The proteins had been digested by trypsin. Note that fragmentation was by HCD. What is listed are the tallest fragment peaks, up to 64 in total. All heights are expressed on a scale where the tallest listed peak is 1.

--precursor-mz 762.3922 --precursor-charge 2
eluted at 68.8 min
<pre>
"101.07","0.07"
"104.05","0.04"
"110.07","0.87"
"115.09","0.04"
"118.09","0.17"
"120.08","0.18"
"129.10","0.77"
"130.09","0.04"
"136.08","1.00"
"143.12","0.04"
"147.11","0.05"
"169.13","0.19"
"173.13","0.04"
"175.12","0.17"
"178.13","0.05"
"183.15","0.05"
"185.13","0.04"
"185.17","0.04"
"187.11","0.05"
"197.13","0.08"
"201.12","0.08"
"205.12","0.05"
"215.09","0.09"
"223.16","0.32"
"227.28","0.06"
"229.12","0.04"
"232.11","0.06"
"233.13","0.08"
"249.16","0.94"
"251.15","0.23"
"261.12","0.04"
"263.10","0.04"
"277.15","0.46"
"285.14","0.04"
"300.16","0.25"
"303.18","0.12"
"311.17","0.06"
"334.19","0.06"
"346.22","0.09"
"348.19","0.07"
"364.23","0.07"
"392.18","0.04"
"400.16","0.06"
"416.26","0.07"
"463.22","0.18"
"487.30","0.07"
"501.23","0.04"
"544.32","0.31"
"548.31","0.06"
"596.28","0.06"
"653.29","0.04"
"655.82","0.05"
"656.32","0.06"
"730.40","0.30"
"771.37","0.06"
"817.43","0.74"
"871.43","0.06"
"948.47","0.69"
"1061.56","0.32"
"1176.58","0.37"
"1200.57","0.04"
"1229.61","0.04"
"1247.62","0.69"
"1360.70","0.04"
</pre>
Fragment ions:
immonium Y	136.08
a2	249.16
y8	817.43
y9	948.47
y12	1247.62
b2	277.15
y11	1176.58
y10	1061.56
y6	544.32
y7	730.40
internal LAD	300.16
b4	463.22
y1	175.12
y3	303.18
internal DL-CO	201.12
y4	416.26
b3	348.19
y5	487.30
internal DL	229.12
immonium M	104.05
y13	1360.70
y12-H2O	1229.61
internal LA	185.13
First choice: YLADLMSWGAIGAR (0.99)
Chemical formula: C69H106N18O19S | Calculated mass: 1522.7602 Da | Order taken from the database: G12-A13